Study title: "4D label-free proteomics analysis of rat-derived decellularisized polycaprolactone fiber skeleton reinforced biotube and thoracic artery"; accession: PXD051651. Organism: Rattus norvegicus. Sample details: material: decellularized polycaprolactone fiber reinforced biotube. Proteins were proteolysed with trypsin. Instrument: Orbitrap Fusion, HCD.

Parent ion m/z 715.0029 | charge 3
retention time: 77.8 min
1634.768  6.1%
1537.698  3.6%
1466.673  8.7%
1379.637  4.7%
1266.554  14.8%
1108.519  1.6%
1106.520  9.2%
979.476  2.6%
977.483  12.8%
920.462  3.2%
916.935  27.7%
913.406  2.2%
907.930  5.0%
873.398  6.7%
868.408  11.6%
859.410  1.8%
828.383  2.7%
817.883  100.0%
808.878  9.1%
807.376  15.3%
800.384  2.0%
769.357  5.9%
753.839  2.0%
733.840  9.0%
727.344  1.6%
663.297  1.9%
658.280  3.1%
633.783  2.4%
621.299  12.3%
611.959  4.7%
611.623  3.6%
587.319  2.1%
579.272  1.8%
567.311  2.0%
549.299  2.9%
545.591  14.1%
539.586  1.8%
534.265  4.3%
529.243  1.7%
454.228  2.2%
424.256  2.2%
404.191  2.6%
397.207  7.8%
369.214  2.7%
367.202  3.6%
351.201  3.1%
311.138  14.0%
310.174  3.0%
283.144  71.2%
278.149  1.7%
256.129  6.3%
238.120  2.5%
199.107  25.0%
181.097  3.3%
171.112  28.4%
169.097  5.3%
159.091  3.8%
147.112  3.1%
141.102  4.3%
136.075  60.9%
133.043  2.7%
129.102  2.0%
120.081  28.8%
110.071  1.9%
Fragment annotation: y1 = 147.112 | y2 = 310.174 | y3 = 397.207 | y3++ = 199.107 | y4 = 534.265 | y5 = 621.299 | y6 = 807.376 | y6++ = 404.191 | y7 = 920.462 | y8 = 977.483 | y9 = 1106.520 | y10 = 1266.554 | y10++ = 633.783 | y11 = 1379.637 | y12 = 1466.673 | y12++ = 733.840 | y13 = 1537.698 | y13++ = 769.357 | y14 = 1634.768 | y14++ = 817.883 | y15++ = 868.408 | y15+++ = 579.272 | y16++ = 916.935 | y16+++ = 611.623 | b2 = 311.138 | y1-H2O = 129.102 | y14-H2O++ = 808.878 | y15-H2O++ = 859.410 | y16-H2O++ = 907.930 | a2 = 283.144 | PA-CO internal = 141.102 | PA internal = 169.097 | GL internal = 171.112 | PAS-H2O internal = 238.120 | PAS internal = 256.129 | PASL internal = 369.214 | PTPAS internal = 454.228 | PASLC[+57.0215] internal = 529.243 | PTPASL internal = 567.311 | imm. H = 110.071 | imm. F = 120.081 | imm. C(cam) = 133.043 | imm. Y = 136.075 | imm. W = 159.091 | y16+++ M+1 = 611.959
Possible identities:
1) YFPTPASLC[+57.0215]EGLWSHSYK (99%)
Modified residues: carbamidomethylation on C9
Chemical formula: C100H139N23O28S
Precursor mass error: -0.6 ppm
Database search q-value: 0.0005
Observed mass: 2141.987 Da
Specificity: one end was not made by the enzyme